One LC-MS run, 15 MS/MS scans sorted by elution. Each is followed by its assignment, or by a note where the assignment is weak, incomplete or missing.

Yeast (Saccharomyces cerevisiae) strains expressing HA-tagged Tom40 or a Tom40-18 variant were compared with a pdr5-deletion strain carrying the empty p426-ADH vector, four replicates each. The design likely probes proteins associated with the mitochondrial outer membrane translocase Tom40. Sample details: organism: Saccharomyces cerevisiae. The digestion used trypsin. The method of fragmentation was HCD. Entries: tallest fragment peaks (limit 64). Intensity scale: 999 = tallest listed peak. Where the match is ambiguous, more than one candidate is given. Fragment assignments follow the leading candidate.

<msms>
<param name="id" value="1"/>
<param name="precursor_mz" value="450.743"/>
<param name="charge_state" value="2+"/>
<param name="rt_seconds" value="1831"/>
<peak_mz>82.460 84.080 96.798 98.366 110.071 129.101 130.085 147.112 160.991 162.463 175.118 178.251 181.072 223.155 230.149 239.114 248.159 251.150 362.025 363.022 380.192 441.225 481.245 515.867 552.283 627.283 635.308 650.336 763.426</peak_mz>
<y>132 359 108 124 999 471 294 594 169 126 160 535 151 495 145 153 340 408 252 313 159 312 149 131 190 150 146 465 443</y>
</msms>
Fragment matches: y1 +K = 147.112, y2 +T = 248.159, y6 = 650.336, y7 +L = 763.426, b2 +HL = 251.150, b3 +E = 380.192, b4 +T = 481.245, b5 +A = 552.283, y1-H2O = 129.101, y1-NH3 = 130.085, y2-H2O = 230.149, b6-H2O = 635.308, a2 = 223.155, K-NH3 immonium = 84.080, H immonium = 110.071
First choice: HLETATTK (0.99)
Formula: C38H65N11O14; Backbone bonds with an ion: 7 of 7; Precursor neutral mass: 899.471 Da; Order not shown by the fragments: none

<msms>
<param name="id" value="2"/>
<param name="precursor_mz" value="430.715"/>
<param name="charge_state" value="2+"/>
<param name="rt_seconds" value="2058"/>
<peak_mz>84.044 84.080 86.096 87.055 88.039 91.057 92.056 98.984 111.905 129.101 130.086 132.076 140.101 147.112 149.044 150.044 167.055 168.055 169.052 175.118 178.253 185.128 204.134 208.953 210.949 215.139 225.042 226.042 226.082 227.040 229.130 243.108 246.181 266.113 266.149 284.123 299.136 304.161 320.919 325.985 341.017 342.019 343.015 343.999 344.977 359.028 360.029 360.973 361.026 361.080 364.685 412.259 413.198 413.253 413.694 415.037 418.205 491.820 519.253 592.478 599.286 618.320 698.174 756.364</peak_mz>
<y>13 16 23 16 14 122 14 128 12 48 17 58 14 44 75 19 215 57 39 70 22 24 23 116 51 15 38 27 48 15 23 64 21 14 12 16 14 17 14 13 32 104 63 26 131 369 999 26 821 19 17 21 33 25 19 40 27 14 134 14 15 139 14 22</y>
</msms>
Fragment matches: y1 +R = 175.118, y2 +E = 304.161, y3 +N = 418.205, y4 +T = 519.253, y5 +V = 618.320, b2 +NQ = 243.108, y6-H2O++ = 364.685, b2-NH3 = 226.082, a1 = 87.055, E-H2O immonium = 84.044
First choice: NQVTNER (0.90)
Formula: C33H57N13O14; Backbone bonds with an ion: 5 of 6; Precursor neutral mass: 859.415 Da; Order not shown by the fragments: N1-Q2

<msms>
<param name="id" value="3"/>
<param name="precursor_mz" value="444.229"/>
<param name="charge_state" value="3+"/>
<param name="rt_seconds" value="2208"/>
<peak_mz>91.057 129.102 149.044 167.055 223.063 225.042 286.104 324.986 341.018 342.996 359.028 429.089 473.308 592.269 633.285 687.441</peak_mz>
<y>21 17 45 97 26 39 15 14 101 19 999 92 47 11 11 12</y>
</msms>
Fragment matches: y5 = 633.285
First choice: RIANDKDDEVR (0.60) or anything else (0.40)
Precursor neutral mass: 1329.665 Da

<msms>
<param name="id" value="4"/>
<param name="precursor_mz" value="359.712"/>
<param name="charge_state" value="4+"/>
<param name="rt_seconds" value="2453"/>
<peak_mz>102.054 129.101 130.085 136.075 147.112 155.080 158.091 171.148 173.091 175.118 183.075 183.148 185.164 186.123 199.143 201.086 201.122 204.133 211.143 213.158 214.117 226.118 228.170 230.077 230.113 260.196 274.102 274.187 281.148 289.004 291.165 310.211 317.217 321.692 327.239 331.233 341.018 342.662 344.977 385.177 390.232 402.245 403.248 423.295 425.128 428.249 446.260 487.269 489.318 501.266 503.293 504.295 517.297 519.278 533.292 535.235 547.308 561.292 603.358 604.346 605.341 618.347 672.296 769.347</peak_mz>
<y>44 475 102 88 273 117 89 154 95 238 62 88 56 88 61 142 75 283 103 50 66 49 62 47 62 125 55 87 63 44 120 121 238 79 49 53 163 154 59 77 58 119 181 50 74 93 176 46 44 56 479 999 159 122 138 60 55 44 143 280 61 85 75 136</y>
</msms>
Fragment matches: y1 +K = 147.112, y3 +GS = 291.165, y5 +DE = 535.235, y6 +H = 672.296, y7 +P = 769.347, y7++ = 385.177, b2 +KV = 228.170, b3 +V = 327.239, y1-H2O = 129.101, y1-NH3 = 130.085, b2-NH3 = 211.143, b3-NH3 = 310.211, b4-NH3 = 423.295, E immonium = 102.054
First choice: KVVIVKPHDEGSK (0.90)
Formula: C64H110N18O19; Backbone bonds with an ion: 7 of 12; Precursor neutral mass: 1434.819 Da; Order not shown by the fragments: K1-V2, I4-K6, D9-E10, G11-S12

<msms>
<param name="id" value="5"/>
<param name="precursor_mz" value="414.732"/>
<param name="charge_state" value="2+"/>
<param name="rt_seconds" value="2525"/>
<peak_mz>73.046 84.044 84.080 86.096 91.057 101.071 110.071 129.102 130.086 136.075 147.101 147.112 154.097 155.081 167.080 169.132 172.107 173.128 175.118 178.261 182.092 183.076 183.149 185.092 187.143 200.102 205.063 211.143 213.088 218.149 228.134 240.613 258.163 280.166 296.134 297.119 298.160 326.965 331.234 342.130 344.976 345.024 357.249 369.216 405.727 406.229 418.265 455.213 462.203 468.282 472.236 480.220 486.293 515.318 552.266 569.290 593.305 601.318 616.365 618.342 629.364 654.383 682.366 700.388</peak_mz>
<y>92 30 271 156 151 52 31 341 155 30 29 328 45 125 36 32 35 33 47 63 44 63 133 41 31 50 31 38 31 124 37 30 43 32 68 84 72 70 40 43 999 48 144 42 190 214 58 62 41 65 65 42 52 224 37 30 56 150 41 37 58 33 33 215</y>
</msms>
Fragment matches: y1 +K = 147.112, y2 +A = 218.149, y3 +L = 331.234, y4 +S = 418.265, y5 +P = 515.318, y5++ = 258.163, y6 +N = 629.364, b2 +QA = 200.102, y1-H2O = 129.102, y1-NH3 = 130.086, b2-H2O = 182.092, b2-NH3 = 183.076, b3-H2O = 296.134, b3-NH3 = 297.119, b5-H2O = 480.220, b6-H2O = 593.305, a1 = 101.071, a2 = 172.107, parent-H2O++ = 405.727, int(PSLA) = 369.216, Q-NH3 immonium = 84.044, K-NH3 immonium = 84.080, L/I immonium = 86.096
First choice: QANPSLAK (0.99)
Formula: C35H61N11O12; Backbone bonds with an ion: 6 of 7; Precursor neutral mass: 827.449 Da; Order not shown by the fragments: Q1-A2
Likely also present: KVDEPIK (2+, m/z 414.74): y3 = 357.249, b4 = 472.236, y4 = 486.293, b5 = 569.290, y5 = 601.318, y6 = 700.388

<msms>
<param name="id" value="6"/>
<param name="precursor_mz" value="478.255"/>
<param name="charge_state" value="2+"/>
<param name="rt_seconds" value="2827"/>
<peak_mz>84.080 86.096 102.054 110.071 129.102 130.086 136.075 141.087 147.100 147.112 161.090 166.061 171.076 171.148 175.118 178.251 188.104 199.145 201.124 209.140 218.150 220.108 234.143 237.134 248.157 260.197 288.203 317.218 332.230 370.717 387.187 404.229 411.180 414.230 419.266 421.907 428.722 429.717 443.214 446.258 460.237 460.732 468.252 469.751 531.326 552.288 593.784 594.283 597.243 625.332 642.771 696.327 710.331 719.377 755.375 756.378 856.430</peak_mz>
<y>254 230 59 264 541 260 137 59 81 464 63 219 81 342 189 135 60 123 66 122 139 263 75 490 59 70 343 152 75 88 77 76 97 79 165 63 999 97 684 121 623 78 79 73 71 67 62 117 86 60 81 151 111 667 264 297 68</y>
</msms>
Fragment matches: y1 +K = 147.112, y2 +I = 260.197, y3 +G = 317.218, y4 +E = 446.258, y6 +C[+71.0371]V = 719.377, y7 +H = 856.430, y7++ = 428.722, b2 +VH = 237.134, b3 +C[+71.0371] = 411.180, y1-H2O = 129.102, y1-NH3 = 130.086, a2 = 209.140, K-NH3 immonium = 84.080, L/I immonium = 86.096, E immonium = 102.054, H immonium = 110.071
First choice: VHC[+71.0371]VEGIK (0.90)
Precursor neutral mass: 954.495 Da

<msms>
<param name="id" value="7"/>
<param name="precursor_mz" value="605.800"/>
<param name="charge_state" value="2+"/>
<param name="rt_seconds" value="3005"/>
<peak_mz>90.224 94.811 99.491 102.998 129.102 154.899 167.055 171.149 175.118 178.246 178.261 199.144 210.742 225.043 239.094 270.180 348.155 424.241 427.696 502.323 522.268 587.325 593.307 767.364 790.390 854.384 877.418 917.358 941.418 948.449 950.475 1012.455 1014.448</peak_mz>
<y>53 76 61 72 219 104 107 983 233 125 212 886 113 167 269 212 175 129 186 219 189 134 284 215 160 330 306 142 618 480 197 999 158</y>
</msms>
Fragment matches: y1 +R = 175.118, y4 +TM[+15.9949]V = 522.268, y5 +A = 593.307, y7 +SC[+71.0371] = 854.384, y7++ = 427.696, y8 +S = 941.418, y9 +A = 1012.455, b2 +VV = 199.144, b3 +A = 270.180, y7-CH4SO = 790.390, y8-CH4SO = 877.418, a2 = 171.149
First choice: VVASSC[+71.0371]ATM[+15.9949]VR (0.90)
Precursor neutral mass: 1209.585 Da

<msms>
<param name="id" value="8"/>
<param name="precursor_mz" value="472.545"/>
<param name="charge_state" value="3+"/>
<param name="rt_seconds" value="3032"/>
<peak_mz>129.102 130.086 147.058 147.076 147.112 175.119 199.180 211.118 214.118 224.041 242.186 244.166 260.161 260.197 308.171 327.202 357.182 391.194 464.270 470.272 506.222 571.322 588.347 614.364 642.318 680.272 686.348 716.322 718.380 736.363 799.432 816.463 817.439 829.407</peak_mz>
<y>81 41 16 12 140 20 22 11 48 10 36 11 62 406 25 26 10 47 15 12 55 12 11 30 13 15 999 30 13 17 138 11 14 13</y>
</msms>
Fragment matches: y1 +R = 175.119, y3 +SE = 391.194, y4 +D = 506.222, y5 +C[+71.0371] = 680.272, b3 +IGH = 308.171, b7 = 736.363
First choice: IGHLAEDC[+71.0371]DSER (0.90)
Precursor neutral mass: 1414.613 Da

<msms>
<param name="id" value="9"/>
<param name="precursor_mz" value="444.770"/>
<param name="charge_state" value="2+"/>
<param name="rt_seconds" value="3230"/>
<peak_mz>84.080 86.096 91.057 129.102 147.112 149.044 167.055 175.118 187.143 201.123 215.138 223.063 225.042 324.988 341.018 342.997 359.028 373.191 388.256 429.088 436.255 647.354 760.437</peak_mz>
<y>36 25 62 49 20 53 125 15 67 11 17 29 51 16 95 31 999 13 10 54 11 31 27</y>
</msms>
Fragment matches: y1 +K = 147.112, y3 +LQ = 388.256, y5 +MQ = 647.354, y6 +L = 760.437, y1-H2O = 129.102, parent-NH3++ = 436.255, K-NH3 immonium = 84.080, L/I immonium = 86.096
First choice: KLMQLQK (0.90)
Formula: C39H73N11O10S; Backbone bonds with an ion: 4 of 6; Precursor neutral mass: 887.525 Da; Order not shown by the fragments: M3-Q4, L5-Q6

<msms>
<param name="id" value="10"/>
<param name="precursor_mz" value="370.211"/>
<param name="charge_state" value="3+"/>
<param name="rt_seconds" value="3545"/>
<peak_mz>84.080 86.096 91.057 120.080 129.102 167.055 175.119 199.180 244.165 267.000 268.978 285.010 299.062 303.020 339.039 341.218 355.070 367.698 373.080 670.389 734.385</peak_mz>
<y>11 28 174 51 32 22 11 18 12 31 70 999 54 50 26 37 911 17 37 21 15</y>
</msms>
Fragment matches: y1 +R = 175.119, y6 = 734.385, y6++ = 367.698, y6-CH4SO = 670.389, K-NH3 immonium = 84.080, L/I immonium = 86.096, F immonium = 120.080
First choice: FVKPM[Oxidation]ITTR (0.90)
Formula: C50H85N13O13S; Backbone bonds with an ion: 2 of 8; Precursor neutral mass: 1107.611 Da; Order not shown by the fragments: F1-K3, P4-T8

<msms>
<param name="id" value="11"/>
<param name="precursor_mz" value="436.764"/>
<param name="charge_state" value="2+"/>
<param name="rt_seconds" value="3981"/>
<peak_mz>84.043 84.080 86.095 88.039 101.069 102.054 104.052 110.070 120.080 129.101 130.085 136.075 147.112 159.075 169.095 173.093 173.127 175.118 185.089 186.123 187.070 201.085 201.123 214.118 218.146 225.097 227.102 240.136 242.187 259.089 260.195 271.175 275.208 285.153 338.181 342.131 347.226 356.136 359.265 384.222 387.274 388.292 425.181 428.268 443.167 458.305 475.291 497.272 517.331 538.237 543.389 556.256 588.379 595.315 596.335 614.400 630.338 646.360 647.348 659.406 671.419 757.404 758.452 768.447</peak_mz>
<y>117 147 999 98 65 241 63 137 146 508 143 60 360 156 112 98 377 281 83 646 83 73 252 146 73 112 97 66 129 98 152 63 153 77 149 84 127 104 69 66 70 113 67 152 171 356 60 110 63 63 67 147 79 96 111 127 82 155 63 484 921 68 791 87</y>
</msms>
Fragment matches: y1 +K = 147.112, y2 +L = 260.195, y3 +S = 347.226, y4 +Q = 475.291, y5 +L = 588.379, y6 +A = 659.406, b2 +NV = 214.118, b3 +A = 285.153, y1-H2O = 129.101, y1-NH3 = 130.085, y2-H2O = 242.187, b6-H2O = 595.315, a2 = 186.123, Q-NH3 immonium = 84.043, K-NH3 immonium = 84.080, L/I immonium = 86.095, Q immonium = 101.069
First choice: NVALQSLK (0.99)
Formula: C38H69N11O12; Backbone bonds with an ion: 6 of 7; Precursor neutral mass: 871.513 Da; Order not shown by the fragments: N1-V2

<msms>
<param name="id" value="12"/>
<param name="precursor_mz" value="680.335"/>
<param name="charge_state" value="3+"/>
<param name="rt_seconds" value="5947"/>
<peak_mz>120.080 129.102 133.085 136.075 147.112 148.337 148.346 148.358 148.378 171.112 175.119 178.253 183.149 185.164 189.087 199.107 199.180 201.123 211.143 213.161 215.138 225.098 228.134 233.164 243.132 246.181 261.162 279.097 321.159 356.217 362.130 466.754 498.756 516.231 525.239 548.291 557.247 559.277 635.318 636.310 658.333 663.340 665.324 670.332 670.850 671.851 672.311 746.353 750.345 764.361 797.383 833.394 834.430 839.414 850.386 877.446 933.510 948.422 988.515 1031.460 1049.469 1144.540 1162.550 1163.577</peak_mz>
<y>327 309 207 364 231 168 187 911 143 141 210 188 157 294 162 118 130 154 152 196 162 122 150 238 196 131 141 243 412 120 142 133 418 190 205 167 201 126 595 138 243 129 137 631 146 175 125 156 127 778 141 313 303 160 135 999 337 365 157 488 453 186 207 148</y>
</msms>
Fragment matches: y1 +K = 147.112, y2 +C[+71.0371] = 321.159, y4 +NL = 548.291, y5 +S = 635.318, y6 +E = 764.361, y7 +L = 877.446, b2 +SH = 225.098, b5 +FNA = 557.247, b6 +L = 670.332, b7 +Y = 833.394, b8 +D = 948.422, b9 +T = 1049.469, b9++ = 525.239, b10 +L = 1162.550, b13++ +LES = 746.353, y1-H2O = 129.102, b9-H2O = 1031.460, b9-H2O++ = 516.231, b10-H2O = 1144.540, int(TL) = 215.138, int(NL) = 228.134, int(LE) = 243.132, int(YD) = 279.097, int(LLE) = 356.217, F immonium = 120.080, Y immonium = 136.075
First choice: SHFNALYDTLLESNLC[+71.0371]K (0.90)
Precursor neutral mass: 2037.983 Da

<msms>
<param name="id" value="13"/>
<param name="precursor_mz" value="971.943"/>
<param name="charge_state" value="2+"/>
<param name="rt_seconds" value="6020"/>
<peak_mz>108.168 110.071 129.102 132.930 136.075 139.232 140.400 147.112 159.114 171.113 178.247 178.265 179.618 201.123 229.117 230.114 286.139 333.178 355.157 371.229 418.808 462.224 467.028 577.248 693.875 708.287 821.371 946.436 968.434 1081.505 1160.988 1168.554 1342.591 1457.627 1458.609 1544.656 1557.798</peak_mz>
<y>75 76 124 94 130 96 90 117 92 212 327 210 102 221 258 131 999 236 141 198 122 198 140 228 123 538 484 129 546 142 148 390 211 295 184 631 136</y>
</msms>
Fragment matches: y1 +K = 147.112, y3 +AD = 333.178, y4 +E = 462.224, y5 +D = 577.248, y6 +M = 708.287, y7 +I = 821.371, y8 +F = 968.434, y9 +L = 1081.505, y10 +S = 1168.554, y11 +C[+71.0371] = 1342.591, y12 +D = 1457.627, y13 +S = 1544.656, b2 +VA = 171.113, b3 +D = 286.139, y1-H2O = 129.102, int(LS) = 201.123, int(DL) = 229.117
First choice: VADLSDC[+71.0371]SLFIMDEADK (0.90)
Precursor neutral mass: 1941.871 Da

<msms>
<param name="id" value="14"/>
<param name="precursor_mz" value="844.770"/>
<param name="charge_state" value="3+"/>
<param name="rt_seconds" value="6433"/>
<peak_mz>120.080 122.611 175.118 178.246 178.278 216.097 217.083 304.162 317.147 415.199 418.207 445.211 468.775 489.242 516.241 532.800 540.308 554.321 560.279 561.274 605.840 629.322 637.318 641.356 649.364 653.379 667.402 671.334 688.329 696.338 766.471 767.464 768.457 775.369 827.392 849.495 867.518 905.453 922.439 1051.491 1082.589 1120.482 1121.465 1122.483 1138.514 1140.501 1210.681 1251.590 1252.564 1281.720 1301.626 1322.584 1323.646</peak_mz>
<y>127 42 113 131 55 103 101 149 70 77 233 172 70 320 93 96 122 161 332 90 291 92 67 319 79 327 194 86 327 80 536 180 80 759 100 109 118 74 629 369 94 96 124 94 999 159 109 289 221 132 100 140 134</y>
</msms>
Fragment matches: y1 +R = 175.118, y2 +E = 304.162, y3 +N = 418.207, y4 +A = 489.242, y5 +A = 560.279, y6 +Q = 688.329, y7 +S = 775.369, y8 +F = 922.439, y9 +E = 1051.491, y10 +S = 1138.514, y11 +L = 1251.590, b5 = 540.308, b6 +L = 653.379, b7 +I = 766.471, b8 +T = 867.518, b10 +SQ = 1082.589, b11 +Q = 1210.681, b12 +A = 1281.720, y10-H2O = 1120.482, y10-NH3 = 1121.465, b8-H2O = 849.495, int(SQ) = 216.097, int(SE) = 217.083, int(TSQ) = 317.147, int(PETLL) = 554.321, int(PETLLI) = 667.402, F immonium = 120.080
First choice: VPETLLITSQQALSEFSQAANER (0.99)
Formula: C109H178N30O39; Backbone bonds with an ion: 17 of 22; Precursor neutral mass: 2531.288 Da; Order not shown by the fragments: V1-L5, S9-Q10

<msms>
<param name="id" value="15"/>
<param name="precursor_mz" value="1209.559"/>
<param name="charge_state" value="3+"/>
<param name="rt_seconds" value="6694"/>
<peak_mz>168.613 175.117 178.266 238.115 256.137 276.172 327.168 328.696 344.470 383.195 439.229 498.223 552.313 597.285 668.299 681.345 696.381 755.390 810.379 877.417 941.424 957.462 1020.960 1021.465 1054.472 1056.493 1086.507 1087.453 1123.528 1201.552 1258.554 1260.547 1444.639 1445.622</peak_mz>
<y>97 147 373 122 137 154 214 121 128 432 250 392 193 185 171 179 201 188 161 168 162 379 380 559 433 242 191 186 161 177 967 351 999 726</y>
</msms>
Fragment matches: y1 +R = 175.117, y2 +T = 276.172, y3 +Y = 439.229, y4 +L = 552.313, y5 +E = 681.345, y7 +FE = 957.462, y8 +E = 1086.507, y9 +D = 1201.552, y10 +G = 1258.554, y11 +W = 1444.639, y17++ = 1020.960, y18++ +A = 1056.493, int(PSAA) = 327.168, int(PGLDDV) = 597.285, y17++ 13C = 1021.465
First choice: VQEDGPWTLFSPSAAPGLDDVWGDEFEELYTR (0.90)
Formula: C165H232N38O55; Backbone bonds with an ion: 12 of 31; Precursor neutral mass: 3625.655 Da; Order not shown by the fragments: V1-A14, P16-V21, F26-E27